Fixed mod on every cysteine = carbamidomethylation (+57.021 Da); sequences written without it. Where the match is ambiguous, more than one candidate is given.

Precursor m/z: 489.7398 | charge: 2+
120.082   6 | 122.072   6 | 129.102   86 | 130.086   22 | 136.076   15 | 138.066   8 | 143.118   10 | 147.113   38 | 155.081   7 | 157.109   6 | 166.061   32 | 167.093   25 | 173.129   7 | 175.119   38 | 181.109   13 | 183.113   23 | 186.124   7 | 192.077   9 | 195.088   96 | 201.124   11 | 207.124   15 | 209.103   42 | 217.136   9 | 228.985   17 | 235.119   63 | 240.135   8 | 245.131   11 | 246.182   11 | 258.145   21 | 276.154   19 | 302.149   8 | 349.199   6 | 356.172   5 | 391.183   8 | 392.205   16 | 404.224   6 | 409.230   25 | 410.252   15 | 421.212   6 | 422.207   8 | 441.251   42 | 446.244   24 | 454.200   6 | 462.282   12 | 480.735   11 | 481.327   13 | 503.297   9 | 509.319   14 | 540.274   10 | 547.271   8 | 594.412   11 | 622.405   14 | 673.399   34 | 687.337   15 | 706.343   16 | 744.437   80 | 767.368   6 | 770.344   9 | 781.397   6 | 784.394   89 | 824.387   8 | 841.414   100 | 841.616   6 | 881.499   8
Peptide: HGPFMPHR (prob. 0.99)
Matched intensity: 35%
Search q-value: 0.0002
Precursor neutral mass: 977.465 Da
Annotated peaks: imm. F 120.082; y1-H2O 157.109; a2 167.093; y1 175.119; b2 195.088; internal-GPF 302.149; y3-NH3 392.205; y3 409.230; y7^2 421.212; prec-H2O^2 480.735; y4 540.274; y5 687.337; y6-NH3 767.368; y6 784.394; y7-NH3 824.387; y7 841.414

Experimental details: Recorded for this sample: organism: Metallosphaera javensis; material: whole cells; treatment: none (host monoculture). The sample was digested using trypsin. The fragmentation method was HCD, and the measurements were made on Orbitrap Exploris 480.